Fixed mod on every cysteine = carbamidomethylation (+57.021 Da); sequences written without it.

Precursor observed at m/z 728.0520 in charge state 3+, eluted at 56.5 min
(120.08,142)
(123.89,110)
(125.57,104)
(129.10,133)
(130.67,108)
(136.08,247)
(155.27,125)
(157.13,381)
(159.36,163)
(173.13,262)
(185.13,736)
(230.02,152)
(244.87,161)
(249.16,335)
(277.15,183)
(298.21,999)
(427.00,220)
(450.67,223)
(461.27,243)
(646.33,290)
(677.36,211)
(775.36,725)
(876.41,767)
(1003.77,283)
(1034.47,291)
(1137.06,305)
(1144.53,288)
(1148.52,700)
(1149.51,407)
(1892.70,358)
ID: AILLYIFSINGTTEENLDR (0.90)
Calculated monoisotopic mass: 2181.1317 Da
Mass error: +1.1 ppm
Intensity explained: 60%
Bonds covered: 6 of 18
Taxon: Homo sapiens
Precursor neutral mass: 2181.134 Da
Residues whose order the peaks leave open: A1-I2, L4-I9, G11-T12, E14-R19
Explained peaks:
(120.08,142) immonium F
(123.89,110) n/a
(125.57,104) n/a
(129.10,133) n/a
(130.67,108) n/a
(136.08,247) immonium Y
(155.27,125) n/a
(157.13,381) a2
(159.36,163) n/a
(173.13,262) n/a
(185.13,736) b2
(230.02,152) n/a
(244.87,161) n/a
(249.16,335) internal LY-CO
(277.15,183) internal LY
(298.21,999) b3
(427.00,220) n/a
(450.67,223) n/a
(461.27,243) internal IFSI
(646.33,290) n/a
(677.36,211) n/a
(775.36,725) y6
(876.41,767) y7
(1003.77,283) n/a
(1034.47,291) y9
(1137.06,305) n/a
(1144.53,288) n/a
(1148.52,700) y10
(1149.51,407) n/a
(1892.70,358) n/a

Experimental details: Material from Homo sapiens was analysed. Protease for the digest: trypsin. Tandem mass spectra were obtained by HCD.